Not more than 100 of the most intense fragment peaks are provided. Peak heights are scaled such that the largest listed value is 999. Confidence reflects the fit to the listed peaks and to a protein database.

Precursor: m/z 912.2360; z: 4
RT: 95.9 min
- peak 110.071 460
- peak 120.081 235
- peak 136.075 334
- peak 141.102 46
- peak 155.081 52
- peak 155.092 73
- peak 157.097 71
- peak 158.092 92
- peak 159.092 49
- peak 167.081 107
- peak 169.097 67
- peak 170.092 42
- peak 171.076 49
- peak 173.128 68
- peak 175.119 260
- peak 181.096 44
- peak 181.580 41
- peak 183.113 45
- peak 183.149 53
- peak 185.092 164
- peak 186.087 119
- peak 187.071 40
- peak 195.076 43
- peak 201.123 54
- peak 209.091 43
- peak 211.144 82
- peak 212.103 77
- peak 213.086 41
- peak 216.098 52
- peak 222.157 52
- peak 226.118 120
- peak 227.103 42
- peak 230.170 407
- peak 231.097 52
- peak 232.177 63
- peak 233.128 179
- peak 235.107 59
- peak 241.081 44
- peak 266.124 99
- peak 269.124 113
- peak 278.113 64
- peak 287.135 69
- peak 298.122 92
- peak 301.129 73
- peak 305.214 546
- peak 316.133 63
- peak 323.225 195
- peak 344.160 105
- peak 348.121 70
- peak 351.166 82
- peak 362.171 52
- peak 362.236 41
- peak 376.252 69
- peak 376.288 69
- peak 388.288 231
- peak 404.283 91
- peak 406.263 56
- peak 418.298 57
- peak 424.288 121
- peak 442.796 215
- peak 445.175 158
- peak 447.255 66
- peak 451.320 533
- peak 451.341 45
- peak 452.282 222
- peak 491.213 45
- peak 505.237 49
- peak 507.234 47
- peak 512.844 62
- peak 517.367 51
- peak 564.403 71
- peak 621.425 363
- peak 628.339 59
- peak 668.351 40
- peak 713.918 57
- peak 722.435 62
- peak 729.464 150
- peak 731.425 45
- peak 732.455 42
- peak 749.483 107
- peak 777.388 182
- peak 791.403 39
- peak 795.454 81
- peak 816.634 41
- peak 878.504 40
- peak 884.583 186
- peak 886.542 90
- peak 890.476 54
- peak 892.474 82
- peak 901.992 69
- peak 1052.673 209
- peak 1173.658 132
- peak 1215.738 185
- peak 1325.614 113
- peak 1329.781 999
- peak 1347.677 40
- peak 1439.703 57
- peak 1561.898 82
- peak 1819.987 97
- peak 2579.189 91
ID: [TMTpro]-FK[TMTpro]PAYNPYTEPSMEVFSYHQGLK[TMTpro] [high, 99%]
Modified residues: a TMTpro tag on the N-terminus, a TMTpro tag on K2 and a TMTpro tag on K23
Elemental formula: C152[13C]21H256N32[15N]6O45S
Precursor error: -0.3 ppm
Matched intensity: 60%
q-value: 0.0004
Source protein: Phenylalanine--tRNA ligase alpha subunit (Farsa, Q8C0C7)
Protein positions: 405-427
Residues whose order the peaks leave open: P3-A4, T9-E10, P11-Y18
Fragment annotation: b6 at 1329.781, cleaved tag at 305.214, y1 at 451.320, imm(H) at 110.071, y3 at 621.425, imm(Y) at 136.075, imm(F) at 120.081, b1 at 452.282, b2^2+ at 442.796, b4 at 1052.673, b2 at 884.583, b5 at 1215.738, internal PS at 185.092, internal EPSM at 445.175, a1 at 424.288, internal QG at 186.087, internal PS-H2O at 167.081, y4 at 749.483, internal PYT-H2O at 344.160, internal HQ at 266.124, b10 at 1819.987, internal QG-CO at 158.092, internal PSM-H2O at 298.122, y5 at 886.542, b8^2+ at 795.454, internal NP at 212.103, internal YH at 301.129, internal PS-CO at 157.097, y2 at 564.403, internal SME at 348.121, internal PA at 169.097, internal YN at 278.113, internal PSM at 316.133, internal AY at 235.107, b7^2+ at 713.918, internal TE at 231.097, internal PYT at 362.171, internal PA-CO at 141.102, internal PYTE at 491.213, internal EP-H2O at 209.091, internal EP at 227.103, y4-NH3 at 732.455, internal TE-H2O at 213.086

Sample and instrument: The sample originates from Mus musculus. The sample: material: chondrocytes; extract: total protein (unenriched); fraction: 07. Proteolysis was carried out with trypsin. Measured on Orbitrap Fusion Lumos.